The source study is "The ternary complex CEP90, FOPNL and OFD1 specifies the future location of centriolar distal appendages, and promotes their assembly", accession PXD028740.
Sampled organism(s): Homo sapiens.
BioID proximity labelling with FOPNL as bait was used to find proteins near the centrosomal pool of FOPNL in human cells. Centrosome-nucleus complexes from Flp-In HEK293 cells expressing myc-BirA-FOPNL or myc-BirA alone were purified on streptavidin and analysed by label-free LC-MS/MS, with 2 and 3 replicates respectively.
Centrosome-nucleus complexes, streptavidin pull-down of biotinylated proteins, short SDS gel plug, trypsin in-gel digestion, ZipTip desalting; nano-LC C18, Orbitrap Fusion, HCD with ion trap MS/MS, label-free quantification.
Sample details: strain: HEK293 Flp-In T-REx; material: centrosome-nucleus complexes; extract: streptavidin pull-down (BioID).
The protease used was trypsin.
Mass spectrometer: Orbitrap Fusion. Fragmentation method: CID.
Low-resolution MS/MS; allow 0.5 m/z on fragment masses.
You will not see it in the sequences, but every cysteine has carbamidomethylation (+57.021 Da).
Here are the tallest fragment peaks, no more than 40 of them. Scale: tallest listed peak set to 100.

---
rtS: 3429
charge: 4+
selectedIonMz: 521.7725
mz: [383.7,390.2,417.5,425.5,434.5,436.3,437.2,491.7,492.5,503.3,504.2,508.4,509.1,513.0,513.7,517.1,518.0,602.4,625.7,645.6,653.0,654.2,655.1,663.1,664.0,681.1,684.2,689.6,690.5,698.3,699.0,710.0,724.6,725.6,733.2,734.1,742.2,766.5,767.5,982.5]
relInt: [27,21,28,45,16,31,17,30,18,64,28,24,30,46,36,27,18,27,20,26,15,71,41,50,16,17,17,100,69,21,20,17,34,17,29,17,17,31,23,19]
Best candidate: QLIHIEHQPNGGASVIHAY (0.99)
Modifications: none; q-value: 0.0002; Source protein: Lysine-specific demethylase RSBN1L (RSBN1L, Q6PCB5); Measured neutral mass: 2083.061 Da; Order taken from the database: L2-H7, Q8-G12, H17-Y19
Labelled peaks:
* 390.2 = y3
* 503.3 = y4
* 602.4 = y5
* 689.6 = y6
* 653.0 = y18³⁺
* 436.3 = b7²⁺
* 663.1 = b12²⁺
* 742.2 = b14²⁺
* 982.5 = b8-NH3
* 733.2 = b14-H2O²⁺
* 504.2 = y4+i